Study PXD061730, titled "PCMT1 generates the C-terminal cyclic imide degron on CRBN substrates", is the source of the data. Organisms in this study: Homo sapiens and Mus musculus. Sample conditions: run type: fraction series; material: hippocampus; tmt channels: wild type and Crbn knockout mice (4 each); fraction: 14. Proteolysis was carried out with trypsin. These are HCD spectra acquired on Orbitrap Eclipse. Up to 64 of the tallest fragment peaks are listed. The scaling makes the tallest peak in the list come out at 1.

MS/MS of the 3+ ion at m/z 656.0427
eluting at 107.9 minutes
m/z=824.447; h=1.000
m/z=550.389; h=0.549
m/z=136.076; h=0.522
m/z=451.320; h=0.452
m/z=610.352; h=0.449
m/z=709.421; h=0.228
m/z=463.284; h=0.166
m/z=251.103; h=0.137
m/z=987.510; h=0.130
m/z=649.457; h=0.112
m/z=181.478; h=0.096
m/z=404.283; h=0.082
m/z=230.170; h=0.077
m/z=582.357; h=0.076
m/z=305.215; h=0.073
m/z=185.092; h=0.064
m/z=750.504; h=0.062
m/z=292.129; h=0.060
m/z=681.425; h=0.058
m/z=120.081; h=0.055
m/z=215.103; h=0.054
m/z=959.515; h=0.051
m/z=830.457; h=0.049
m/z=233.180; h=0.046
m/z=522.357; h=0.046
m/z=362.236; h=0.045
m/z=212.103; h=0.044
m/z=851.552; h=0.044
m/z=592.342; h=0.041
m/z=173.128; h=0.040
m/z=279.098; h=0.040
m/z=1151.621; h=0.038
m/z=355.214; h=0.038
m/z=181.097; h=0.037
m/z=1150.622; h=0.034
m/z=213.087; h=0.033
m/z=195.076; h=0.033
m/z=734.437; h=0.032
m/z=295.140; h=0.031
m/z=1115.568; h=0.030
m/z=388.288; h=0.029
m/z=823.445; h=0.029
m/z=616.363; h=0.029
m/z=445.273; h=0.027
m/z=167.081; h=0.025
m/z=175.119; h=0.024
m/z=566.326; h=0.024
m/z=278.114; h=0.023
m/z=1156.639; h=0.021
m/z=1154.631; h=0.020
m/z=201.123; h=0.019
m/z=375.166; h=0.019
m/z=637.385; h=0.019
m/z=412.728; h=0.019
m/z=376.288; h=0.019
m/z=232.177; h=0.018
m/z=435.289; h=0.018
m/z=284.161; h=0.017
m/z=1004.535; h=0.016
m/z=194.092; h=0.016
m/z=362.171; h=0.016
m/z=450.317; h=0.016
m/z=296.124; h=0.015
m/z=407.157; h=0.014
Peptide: [+304.2071]-GTFVDYQTTVVK[+304.2071]
How sure: high
Monoisotopic mass: 1965.1068 Da | Precursor error: -0.3 ppm | Neutral mass: 1965.106 Da
Fragment matches:
- y1, 451.320
- y2, 550.389
- y3, 649.457
- y4, 750.504
- y5, 851.552
- b1, 362.236
- b2, 463.284
- b3, 610.352
- b4, 709.421
- b5, 824.447
- b6, 987.510
- b7, 1115.568
- b2-18, 445.273
- b3-18, 592.342
- a2, 435.289
- a3, 582.357
- a4, 681.425
- a6, 959.515
- int(TV-28), 173.128
- int(TV), 201.123
- int(VD), 215.103
- int(DY-28), 251.103
- int(DY), 279.098
- int(YQ), 292.129
- int(FVD), 362.171
- int(DYQ), 407.157
- imm F, 120.081
- imm Y, 136.076
- intact tag, 305.215